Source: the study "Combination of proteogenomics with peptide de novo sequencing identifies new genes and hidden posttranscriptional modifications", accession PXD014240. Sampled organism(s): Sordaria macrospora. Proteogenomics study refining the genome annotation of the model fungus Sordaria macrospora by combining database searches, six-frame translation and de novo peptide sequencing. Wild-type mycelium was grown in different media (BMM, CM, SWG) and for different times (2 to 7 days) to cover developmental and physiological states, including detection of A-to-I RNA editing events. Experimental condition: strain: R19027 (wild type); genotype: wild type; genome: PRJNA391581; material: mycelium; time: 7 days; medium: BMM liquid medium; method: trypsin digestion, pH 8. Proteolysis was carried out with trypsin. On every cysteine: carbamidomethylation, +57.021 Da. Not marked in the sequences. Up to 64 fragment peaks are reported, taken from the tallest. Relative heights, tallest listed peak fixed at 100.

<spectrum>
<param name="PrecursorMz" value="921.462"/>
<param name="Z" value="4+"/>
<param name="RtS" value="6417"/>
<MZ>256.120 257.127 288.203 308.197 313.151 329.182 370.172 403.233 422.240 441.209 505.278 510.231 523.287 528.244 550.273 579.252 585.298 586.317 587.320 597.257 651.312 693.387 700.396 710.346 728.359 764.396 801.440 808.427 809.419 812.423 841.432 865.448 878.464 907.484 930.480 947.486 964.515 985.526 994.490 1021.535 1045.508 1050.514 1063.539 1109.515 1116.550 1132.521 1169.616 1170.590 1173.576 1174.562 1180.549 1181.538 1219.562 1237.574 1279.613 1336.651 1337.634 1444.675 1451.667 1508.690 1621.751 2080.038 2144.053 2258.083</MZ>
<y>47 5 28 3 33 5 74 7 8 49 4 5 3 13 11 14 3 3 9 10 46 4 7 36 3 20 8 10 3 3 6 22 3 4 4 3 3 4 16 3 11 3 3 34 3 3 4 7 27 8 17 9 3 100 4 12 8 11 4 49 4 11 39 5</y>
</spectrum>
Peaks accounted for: y2 = 288.203; y3 = 403.233; y5 = 651.312; y6 = 764.396; y7 = 865.448; y8 = 994.490; y9 = 1109.515; y10 = 1180.549; y11 = 1237.574; y12 = 1336.651; y13 = 1451.667; y14 = 1508.690; y20 = 2144.053; y22 = 2258.083; b4 = 313.151; b5 = 370.172; b6 = 441.209; b7 = 528.244; b9 = 728.359; b13 = 1169.616; y6-CH4SO = 700.396; y10-CH4SO = 1116.550; y11-CH4SO = 1173.576; y11-H2O = 1219.562; b7-H2O = 510.231; b8-H2O = 597.257; b9-H2O = 710.346; internal-QQ = 257.127; internal-PPI = 308.197; internal-TQV = 329.182; internal-PPIN = 422.240; internal-PPINT = 523.287
Likeliest peptide: (+42.01)-AAAGGASSIITQVQQGGPPINTLGDVGADETITM(+15.99)DLR, confident
PTMs: acetylation on the N-terminus and oxidation on M34
Calculated monoisotopic mass: 3681.8156 Da
Intensity explained: 75%
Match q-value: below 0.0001
Protein: Uncharacterized protein (SMACR_03826, A0A8S8ZLJ8)
Species: Sordaria macrospora
Neutral mass: 3681.819 Da
Order taken from the database: A1-G4, S8-I9, I10-V13, P18-L23, T33-M34, L36-R37